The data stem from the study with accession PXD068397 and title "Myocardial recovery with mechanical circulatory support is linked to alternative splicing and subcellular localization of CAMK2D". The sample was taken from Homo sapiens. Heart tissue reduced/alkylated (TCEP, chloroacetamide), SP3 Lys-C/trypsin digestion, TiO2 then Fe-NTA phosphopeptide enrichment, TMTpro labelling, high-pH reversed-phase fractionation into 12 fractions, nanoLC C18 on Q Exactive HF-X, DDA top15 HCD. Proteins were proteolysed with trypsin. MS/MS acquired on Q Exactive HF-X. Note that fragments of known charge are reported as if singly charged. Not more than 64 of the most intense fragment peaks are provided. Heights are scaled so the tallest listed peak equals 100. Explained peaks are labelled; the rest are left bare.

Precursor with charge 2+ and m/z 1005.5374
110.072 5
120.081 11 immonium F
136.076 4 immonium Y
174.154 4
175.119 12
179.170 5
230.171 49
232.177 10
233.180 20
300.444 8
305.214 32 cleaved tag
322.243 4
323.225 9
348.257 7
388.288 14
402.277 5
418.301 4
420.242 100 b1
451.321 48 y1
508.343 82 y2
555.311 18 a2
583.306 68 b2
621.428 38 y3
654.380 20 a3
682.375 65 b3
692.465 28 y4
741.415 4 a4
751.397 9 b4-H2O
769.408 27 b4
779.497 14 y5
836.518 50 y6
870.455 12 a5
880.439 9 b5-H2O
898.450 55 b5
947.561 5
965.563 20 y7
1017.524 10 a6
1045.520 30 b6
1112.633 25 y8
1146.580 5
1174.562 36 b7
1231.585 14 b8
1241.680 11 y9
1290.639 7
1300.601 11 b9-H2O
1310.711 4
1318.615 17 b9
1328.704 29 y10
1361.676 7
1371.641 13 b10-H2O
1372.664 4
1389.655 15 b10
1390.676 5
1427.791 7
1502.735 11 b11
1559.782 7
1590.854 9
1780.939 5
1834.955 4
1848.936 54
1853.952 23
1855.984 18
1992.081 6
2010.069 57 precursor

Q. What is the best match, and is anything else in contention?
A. {"[+304.2071]-DYVSQ[+0.9840]FEGSALGK[+304.2071]": "99%"}

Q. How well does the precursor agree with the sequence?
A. Compared with the calculated m/z (1005.5374), the error amounts to 0.0 ppm.

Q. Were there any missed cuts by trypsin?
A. None.